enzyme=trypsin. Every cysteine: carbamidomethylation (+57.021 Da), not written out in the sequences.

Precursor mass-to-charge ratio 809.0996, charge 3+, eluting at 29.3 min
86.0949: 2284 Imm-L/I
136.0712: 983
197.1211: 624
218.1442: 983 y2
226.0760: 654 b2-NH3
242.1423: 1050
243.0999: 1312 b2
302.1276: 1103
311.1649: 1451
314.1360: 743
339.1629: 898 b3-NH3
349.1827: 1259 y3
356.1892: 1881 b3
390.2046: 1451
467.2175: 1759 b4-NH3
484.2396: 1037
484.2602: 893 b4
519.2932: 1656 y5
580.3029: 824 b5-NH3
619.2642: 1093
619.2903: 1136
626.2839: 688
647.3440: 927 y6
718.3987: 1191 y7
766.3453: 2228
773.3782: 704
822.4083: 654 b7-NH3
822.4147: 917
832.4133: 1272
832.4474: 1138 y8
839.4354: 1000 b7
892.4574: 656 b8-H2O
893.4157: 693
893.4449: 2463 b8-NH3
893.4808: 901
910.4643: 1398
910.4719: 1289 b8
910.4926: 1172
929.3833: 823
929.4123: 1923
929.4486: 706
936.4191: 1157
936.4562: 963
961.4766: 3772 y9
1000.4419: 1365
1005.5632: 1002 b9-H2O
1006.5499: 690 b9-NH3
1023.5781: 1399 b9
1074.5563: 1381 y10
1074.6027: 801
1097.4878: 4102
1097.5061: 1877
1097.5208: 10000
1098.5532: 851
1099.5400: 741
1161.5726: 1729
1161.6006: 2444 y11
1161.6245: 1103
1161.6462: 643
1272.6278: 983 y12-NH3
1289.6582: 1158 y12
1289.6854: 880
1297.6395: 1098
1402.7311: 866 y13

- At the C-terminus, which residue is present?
  K (lysine).

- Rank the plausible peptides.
  QNIQLNQALIQSLENAQGLMAK
Posterior probability: 0.99
Competing matches: none
Further peaks fit a co-eluting peptide: LKEDAESYLGESVTEAVITVPAYFNDSQR, charge 4, m/z 808.65; its peaks: y3 390.2046, y6 766.3453, y7 929.4123, b8 936.4191, y8 1000.4419, y9 1097.5061